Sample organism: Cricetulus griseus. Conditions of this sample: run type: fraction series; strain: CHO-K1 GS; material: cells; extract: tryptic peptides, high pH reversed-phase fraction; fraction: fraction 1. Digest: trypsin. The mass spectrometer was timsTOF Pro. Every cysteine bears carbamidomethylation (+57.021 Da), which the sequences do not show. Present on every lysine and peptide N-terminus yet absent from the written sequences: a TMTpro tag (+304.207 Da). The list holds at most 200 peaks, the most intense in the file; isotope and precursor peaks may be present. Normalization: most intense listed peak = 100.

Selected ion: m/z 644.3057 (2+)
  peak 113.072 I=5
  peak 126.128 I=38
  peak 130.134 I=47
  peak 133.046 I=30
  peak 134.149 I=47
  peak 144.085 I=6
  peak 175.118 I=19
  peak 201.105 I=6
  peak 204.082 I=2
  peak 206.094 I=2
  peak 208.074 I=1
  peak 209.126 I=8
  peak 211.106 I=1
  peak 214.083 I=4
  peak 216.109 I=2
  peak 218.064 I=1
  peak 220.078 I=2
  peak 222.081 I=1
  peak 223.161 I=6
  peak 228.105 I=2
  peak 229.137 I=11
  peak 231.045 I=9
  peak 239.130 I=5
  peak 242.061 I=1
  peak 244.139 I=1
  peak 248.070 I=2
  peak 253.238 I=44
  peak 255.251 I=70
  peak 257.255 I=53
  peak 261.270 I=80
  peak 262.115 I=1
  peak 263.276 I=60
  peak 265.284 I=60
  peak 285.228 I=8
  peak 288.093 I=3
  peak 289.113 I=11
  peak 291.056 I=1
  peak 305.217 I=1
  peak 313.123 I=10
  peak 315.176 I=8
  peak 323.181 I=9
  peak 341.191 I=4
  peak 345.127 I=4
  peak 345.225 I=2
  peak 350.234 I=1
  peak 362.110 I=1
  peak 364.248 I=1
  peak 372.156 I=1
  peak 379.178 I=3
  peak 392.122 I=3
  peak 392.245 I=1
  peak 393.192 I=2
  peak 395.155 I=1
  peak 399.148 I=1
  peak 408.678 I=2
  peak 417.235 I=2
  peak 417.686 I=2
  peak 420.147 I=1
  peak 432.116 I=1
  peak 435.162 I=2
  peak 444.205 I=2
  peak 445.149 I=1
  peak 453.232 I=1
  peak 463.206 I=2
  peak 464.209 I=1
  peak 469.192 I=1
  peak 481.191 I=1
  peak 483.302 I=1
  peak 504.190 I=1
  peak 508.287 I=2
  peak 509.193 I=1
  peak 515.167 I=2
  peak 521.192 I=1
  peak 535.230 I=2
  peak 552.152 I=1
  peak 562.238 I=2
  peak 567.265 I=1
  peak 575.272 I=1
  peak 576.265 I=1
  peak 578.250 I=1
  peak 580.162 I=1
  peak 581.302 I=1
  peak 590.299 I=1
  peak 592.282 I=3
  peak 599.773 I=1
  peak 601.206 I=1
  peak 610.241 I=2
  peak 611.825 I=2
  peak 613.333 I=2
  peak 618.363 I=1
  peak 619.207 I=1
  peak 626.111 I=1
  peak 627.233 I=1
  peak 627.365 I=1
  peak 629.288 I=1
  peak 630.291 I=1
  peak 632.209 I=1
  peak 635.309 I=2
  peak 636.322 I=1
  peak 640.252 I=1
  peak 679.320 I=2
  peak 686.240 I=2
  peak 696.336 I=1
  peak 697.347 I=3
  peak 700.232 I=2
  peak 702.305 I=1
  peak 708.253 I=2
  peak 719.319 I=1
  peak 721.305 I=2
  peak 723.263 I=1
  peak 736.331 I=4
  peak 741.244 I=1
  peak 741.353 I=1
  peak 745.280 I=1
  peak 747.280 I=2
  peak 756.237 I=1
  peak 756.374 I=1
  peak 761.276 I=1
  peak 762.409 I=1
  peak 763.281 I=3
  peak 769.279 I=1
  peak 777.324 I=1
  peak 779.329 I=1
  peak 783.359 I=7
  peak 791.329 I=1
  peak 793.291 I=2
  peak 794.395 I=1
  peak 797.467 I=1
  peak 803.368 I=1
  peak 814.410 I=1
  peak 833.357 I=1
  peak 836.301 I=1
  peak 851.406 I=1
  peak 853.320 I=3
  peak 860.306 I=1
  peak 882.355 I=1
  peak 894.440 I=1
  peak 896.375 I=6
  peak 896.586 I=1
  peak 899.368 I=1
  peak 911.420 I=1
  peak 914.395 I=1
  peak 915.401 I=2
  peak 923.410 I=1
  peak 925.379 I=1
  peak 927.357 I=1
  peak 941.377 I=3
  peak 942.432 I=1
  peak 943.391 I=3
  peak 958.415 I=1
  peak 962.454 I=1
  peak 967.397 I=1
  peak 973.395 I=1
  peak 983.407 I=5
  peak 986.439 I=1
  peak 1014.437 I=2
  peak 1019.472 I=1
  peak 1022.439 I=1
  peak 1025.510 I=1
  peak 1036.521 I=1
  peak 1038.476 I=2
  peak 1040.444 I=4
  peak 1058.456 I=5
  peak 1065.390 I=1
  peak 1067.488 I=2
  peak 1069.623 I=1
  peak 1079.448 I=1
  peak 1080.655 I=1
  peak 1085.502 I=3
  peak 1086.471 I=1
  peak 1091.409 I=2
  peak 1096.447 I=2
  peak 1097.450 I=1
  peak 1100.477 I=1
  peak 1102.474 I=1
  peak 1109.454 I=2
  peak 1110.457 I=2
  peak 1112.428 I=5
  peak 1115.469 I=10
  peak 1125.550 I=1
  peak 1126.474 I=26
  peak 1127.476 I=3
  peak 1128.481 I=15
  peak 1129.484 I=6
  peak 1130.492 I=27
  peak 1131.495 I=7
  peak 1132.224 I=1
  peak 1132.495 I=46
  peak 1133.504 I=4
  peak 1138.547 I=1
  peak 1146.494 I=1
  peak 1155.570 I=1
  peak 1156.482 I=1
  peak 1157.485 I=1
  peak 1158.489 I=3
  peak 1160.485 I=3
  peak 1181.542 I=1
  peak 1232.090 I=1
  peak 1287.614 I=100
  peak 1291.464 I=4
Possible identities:
1. SCGSSCAVR (90%)
PTMs: only the fixed ones
Elemental formula: C43[13C]7H87N15[15N]2O18S2
Calculated monoisotopic mass: 1286.6032 Da
Precursor error: -4.9 ppm
Explained intensity: 25%
Cleavages seen: 8 of 8
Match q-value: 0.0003
Source protein: Reticulon (LOC100752666, A0A9J7JJY2)
Protein positions: 43-51
Measured neutral mass: 1286.597 Da
Labelled peaks: y1+ at 175.118; y3+ at 345.225; y5+ at 592.282; y6+ at 679.320; y7+ at 736.331; y8+ at 896.375; b1+ at 392.245; b4+ at 696.336; b5+ at 783.359; b6+ at 943.391; b7+ at 1014.437; y7-NH3+ at 719.319; b6-H2O+ at 925.379; a1+ at 364.248; a3+ at 581.302; a6+ at 915.401; a7+ at 986.439; precursor-H2O++ at 635.309; precursor+ at 1287.614; reporter at 126.128; reporter at 130.134; reporter at 134.149